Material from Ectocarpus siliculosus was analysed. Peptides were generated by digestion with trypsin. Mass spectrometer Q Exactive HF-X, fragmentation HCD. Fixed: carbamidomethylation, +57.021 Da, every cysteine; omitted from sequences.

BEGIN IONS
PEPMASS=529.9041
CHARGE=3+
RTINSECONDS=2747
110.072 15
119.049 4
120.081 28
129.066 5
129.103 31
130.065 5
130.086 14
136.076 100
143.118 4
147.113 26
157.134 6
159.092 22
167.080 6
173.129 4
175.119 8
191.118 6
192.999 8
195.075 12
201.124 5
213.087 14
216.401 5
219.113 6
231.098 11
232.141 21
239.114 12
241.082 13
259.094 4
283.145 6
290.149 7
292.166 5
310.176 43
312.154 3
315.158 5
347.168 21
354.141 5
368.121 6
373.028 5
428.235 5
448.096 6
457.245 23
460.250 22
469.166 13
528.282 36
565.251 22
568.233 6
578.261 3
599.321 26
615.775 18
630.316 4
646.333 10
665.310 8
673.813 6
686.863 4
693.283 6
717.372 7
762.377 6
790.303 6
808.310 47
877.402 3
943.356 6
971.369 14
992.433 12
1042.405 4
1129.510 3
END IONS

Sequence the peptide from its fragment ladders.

The precursor m/z of 529.9041 at charge 3+ translates to a neutral mass of 1586.690 Da.

y series from the C-terminal end, starting value H2O + H+ (19.018):
y1 147.113: +128.095 = K
y2 310.176: +163.063 = Y
y3 457.245: +147.069 = F
y4 528.282: +71.037 = A
y5 599.321: +71.039 = A
y6 762.377: +163.056 = Y
y7 877.402: +115.025 = D
y8 992.433: +115.031 = D
From the end of the y ladder to the whole peptide (MH+): 595.26 = an unassigned stretch

Sequence with mass gaps: (595.26 Da)DDYAAFYK.

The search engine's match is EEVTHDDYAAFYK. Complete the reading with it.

EEVTH weighs 595.260, for the gap of 595.26.
Whole peptide: calculated 1586.689 Da, measured 1586.690.

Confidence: 0.99
Identified fragments:
147.113  y1
310.176  y2
457.245  y3
528.282  y4
599.321  y5
762.377  y6
877.402  y7
992.433  y8
565.251  y9++
615.775  y10++
665.310  y11++
259.094  b2
129.103  y1-H2O
130.086  y1-NH3
292.166  y2-H2O
241.082  b2-H2O
578.261  b5-H2O
693.283  b6-H2O
808.310  b7-H2O
971.369  b8-H2O
1042.405  b9-H2O
231.098  a2
173.129  VT-CO internal
191.118  AF-CO internal
201.124  VT internal
219.113  AF internal
239.114  TH internal
290.149  AAF internal
354.141  THD internal
368.121  HDD internal
469.166  THDD internal
110.072  H immonium
120.081  F immonium
136.076  Y immonium